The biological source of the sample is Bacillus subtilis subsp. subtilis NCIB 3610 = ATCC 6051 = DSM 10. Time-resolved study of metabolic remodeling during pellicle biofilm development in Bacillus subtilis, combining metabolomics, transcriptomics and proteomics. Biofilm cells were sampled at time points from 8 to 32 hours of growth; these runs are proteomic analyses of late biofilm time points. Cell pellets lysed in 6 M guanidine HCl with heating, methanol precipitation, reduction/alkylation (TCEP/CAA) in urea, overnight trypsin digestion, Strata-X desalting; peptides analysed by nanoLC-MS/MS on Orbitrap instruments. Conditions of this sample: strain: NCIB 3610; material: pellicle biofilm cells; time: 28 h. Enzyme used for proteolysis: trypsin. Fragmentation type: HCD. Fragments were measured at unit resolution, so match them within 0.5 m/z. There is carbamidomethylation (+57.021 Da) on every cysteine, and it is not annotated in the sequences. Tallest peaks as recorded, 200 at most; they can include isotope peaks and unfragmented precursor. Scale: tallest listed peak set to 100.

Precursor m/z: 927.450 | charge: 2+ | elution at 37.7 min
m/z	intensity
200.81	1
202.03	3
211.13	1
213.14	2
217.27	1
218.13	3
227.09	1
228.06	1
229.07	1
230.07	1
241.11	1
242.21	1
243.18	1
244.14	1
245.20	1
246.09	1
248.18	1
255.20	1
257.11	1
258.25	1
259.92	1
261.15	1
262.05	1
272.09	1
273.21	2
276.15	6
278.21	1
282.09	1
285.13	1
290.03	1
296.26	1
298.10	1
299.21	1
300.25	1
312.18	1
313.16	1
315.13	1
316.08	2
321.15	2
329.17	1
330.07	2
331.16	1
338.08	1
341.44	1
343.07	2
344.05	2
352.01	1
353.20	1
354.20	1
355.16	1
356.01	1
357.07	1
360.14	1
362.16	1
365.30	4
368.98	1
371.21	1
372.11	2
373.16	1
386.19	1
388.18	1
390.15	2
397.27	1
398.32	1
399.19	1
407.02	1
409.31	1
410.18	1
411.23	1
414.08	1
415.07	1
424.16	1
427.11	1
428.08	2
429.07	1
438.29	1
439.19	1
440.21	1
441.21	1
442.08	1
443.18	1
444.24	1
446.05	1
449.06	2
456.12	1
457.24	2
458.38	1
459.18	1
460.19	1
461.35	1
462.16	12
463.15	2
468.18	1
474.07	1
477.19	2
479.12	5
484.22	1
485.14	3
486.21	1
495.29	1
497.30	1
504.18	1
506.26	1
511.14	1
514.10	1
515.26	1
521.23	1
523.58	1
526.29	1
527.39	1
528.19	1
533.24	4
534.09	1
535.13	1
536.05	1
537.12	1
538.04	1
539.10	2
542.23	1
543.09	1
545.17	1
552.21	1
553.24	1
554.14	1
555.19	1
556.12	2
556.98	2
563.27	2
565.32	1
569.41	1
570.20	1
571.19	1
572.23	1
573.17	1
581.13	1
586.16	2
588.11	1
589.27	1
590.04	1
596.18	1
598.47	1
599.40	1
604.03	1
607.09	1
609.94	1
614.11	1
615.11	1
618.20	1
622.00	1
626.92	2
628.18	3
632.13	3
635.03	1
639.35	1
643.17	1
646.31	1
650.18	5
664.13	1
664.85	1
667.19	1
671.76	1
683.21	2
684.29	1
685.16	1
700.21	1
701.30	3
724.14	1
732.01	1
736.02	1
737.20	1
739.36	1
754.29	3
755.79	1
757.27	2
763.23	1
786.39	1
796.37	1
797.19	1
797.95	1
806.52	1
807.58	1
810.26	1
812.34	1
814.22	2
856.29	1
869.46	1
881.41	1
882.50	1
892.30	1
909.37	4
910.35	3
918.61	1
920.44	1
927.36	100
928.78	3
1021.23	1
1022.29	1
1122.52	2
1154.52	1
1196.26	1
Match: VISNASCTTNCLAPFAK
Match probability: 99%
Modifications: only the fixed ones
Molecular formula: C78H128N22O26S2
Backbone bonds with an ion: 13 of 16
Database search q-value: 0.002
Protein: Glyceraldehyde-3-phosphate dehydrogenase 1 (gapA, P09124)
Organism: Bacillus subtilis
Neutral mass: 1852.885 Da
Termini: one end was not made by the enzyme
Marked peaks: 462.16 y4, 533.24 y5, 365.30 y3, 485.14 b5, 218.13 y2, 213.14 b2, 463.15 y4 iso1, 457.24 a5, 1122.52 y10, 282.09 b3-H2O, 386.19 a4, 272.09 a3, 534.09 y5 iso1, 468.18 b5-NH3, 646.31 y6, 920.44 y8, 444.24 y4-H2O, 300.25 b3, 414.08 b4, 572.23 b6, 806.52 y7, 486.21 b5 iso1